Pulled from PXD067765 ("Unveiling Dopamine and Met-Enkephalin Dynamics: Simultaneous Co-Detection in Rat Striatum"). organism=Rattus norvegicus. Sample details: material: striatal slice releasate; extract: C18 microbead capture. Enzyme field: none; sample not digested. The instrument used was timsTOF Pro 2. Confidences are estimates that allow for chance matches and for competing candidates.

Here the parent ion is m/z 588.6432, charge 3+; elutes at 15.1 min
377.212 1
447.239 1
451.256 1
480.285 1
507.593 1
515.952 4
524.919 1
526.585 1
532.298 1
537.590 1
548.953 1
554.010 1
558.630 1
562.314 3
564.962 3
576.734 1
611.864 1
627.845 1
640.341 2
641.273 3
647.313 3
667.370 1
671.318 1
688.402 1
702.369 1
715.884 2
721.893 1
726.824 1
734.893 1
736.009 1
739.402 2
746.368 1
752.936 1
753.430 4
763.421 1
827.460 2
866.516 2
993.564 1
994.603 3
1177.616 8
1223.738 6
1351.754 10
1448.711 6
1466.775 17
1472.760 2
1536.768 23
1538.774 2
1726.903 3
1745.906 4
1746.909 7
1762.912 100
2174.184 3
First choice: [Gln->pyro-Glu]-QSVDEVEKLIKRHEA - very strong
Theoretical neutral mass: 1762.9214 Da; Matched intensity: 19%; Source protein: Spectrin beta chain (Sptbn1, A6JQC5); Residues: 2047-2061; Stretches of unproven order: Q1-V3, K11-A15
Matched peaks: 1466.78: y12, 1351.75: y11, 753.43: y6, 562.31: y9++, 994.60: y8, 641.27: b6, 866.52: y7, 640.34: y5, 611.86: y10++, 667.37: y11-H2O++, 377.21: y6++